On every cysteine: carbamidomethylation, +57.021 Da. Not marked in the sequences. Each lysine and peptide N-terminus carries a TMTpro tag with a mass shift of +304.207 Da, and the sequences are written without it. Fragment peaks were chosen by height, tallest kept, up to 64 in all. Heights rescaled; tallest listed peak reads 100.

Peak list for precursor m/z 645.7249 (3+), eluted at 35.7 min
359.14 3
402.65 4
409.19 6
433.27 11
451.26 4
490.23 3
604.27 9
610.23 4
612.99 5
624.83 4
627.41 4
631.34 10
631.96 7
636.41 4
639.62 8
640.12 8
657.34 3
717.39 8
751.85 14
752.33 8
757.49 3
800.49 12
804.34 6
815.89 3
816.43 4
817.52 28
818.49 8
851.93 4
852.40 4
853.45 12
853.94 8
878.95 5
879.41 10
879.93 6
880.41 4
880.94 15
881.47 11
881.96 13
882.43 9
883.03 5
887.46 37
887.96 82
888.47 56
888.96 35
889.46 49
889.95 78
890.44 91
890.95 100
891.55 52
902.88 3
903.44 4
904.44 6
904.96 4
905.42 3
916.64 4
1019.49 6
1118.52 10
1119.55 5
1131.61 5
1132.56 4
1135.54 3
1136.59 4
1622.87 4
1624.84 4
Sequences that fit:
  QGNLSSQVPLKR (very strong)
Modified residues: only the fixed ones
Chemical formula: C72[13C]14H149N21[15N]4O24
Calculated monoisotopic mass: 1934.1558 Da
Mass error: -1.5 ppm
Bonds covered: 8 of 11
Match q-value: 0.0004
From protein: DNA-dependent protein kinase catalytic subunit (PRKDC, P78527)
Protein's organism: Homo sapiens
Measured neutral mass: 1934.153 Da
Order not fixed by the main ion series: S6-Q7, P9-K11
What each peak is:
359.14 3 unknown
402.65 4 unknown
409.19 6 y4^2
433.27 11 b1
451.26 4 unknown
490.23 3 b2
604.27 9 b3
610.23 4 unknown
612.99 5 unknown
624.83 4 unknown
627.41 4 unknown
631.34 10 unknown
631.96 7 unknown
636.41 4 unknown
639.62 8 unknown
640.12 8 p-18^3
657.34 3 y9-18^2
717.39 8 b4
751.85 14 y11^2
752.33 8 unknown
757.49 3 unknown
800.49 12 y4-17
804.34 6 b5
815.89 3 unknown
816.43 4 unknown
817.52 28 y4
818.49 8 y4 isotope
851.93 4 unknown
852.40 4 unknown
853.45 12 unknown
853.94 8 unknown
878.95 5 unknown
879.41 10 unknown
879.93 6 unknown
880.41 4 unknown
880.94 15 b11^2
881.47 11 unknown
881.96 13 unknown
882.43 9 unknown
883.03 5 unknown
887.46 37 unknown
887.96 82 unknown
888.47 56 unknown
888.96 35 unknown
889.46 49 unknown
889.95 78 unknown
890.44 91 unknown
890.95 100 unknown
891.55 52 unknown
902.88 3 unknown
903.44 4 unknown
904.44 6 unknown
904.96 4 unknown
905.42 3 unknown
916.64 4 y5
1019.49 6 b7
1118.52 10 b8
1119.55 5 b8 isotope
1131.61 5 y7
1132.56 4 y7 isotope
1135.54 3 unknown
1136.59 4 unknown
1622.87 4 unknown
1624.84 4 unknown

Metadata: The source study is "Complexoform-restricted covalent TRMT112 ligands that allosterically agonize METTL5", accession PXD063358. Sample: Homo sapiens. Conditions of this sample: strain: Ramos; material: cells; extract: streptavidin enrichment of probe-labelled proteins (protein-directed ABPP); method: TMT multiplex, MS3, Orbitrap; multiplexed conditions: DMSO or competitors FWG-1A, FWG-1B, FWG-2A, FWG-2B (50 µM, 3 h) followed by alkyne probes FWG-3A, FWG-3B, FWG-4A, FWG-4B (10 µM, 1 h); fraction: 10. Proteolysis was carried out with trypsin. Fragmented by CID. Fragment m/z values are accurate only to about 0.5.